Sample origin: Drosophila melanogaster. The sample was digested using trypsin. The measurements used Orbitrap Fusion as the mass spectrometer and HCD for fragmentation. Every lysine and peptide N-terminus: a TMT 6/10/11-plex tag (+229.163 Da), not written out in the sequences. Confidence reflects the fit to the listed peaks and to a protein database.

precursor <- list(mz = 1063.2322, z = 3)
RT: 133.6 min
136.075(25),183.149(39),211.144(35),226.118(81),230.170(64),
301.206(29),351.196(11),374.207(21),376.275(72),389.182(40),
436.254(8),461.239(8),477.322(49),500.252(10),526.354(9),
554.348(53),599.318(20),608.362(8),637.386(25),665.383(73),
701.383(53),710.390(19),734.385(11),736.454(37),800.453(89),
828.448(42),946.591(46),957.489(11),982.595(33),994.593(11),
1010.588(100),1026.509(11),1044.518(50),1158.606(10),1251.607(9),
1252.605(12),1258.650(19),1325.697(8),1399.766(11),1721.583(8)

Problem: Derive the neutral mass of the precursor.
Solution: A neutral mass of 3186.675 Da follows from (m/z − 1.00728) × 3.

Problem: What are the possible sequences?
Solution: APGVM[Oxidation]VPIPQYPLYSATISEYGMTK (99%)

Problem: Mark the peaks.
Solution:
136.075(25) Imm-Y,183.149(39) internal-PI-CO,211.144(35) internal-PI,226.118(81) internal-PQ,230.170(64) tag ion,
301.206(29) b1,351.196(11) none,374.207(21) internal-YPL,376.275(72) y1,389.182(40) internal-PQY,
436.254(8) internal-PIPQ,461.239(8) internal-PLYS,477.322(49) y2,500.252(10) internal-PGVM[Oxidation]V,526.354(9) a4,
554.348(53) b4,599.318(20) internal-PIPQY,608.362(8) y3,637.386(25) b5-CH4SO,665.383(73) y4,
701.383(53) b5,710.390(19) none,734.385(11) none,736.454(37) b6-CH4SO,800.453(89) b6,
828.448(42) y5,946.591(46) b8-CH4SO,957.489(11) y6,982.595(33) a8,994.593(11) none,
1010.588(100) b8,1026.509(11) y7-H2O,1044.518(50) y7,1158.606(10) none,1251.607(9) none,
1252.605(12) none,1258.650(19) y9,1325.697(8) none,1399.766(11) none,1721.583(8) none